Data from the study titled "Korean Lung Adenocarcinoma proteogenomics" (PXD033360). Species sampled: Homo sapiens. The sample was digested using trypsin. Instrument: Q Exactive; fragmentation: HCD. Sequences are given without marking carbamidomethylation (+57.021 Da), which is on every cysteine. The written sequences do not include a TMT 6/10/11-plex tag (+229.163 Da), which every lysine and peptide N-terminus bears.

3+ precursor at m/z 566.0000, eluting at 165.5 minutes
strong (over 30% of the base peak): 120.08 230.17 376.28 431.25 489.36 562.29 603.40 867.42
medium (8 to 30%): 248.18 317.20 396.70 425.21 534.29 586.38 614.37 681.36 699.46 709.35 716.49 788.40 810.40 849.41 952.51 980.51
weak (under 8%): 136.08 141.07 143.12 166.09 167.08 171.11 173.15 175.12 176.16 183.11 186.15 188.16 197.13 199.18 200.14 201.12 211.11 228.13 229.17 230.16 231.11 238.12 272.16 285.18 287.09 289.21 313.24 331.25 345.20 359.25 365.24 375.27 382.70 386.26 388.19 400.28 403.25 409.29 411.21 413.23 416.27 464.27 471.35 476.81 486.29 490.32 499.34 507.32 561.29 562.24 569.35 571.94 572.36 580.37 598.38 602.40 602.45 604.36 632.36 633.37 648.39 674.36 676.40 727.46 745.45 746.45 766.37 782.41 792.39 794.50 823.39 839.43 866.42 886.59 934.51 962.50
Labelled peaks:
immonium F 120.08
internal-GL-CO 143.12
internal-GL 171.11
internal-IN-CO 200.14
internal-IN 228.13
intact tag 230.17
internal-TGL 272.16
a1 289.21
b1 317.20
y1-NH3 359.25
y1 376.28
a2 403.25
b2-H2O 413.23
b2 431.25
y2-H2O 471.35
y2 489.36
a3 534.29
b3 562.29
y3-NH3 586.38
y3 603.40
a4 681.36
y4-NH3 699.46
b4 709.35
y4 716.49
a5 782.41
b5-H2O 792.39
b5 810.40
a6 839.43
b6-H2O 849.41
b6 867.42
y6 886.59
a7 952.51
b7-H2O 962.50
b7 980.51
Suggested sequence: SNMFTGLINLK
Match probability: 99%
Mods: only the fixed ones
Formula: C71[13C]8H132N16[15N]2O20S
Mass error: -0.8 ppm
Share of listed intensity explained: 78%
Organism: Homo sapiens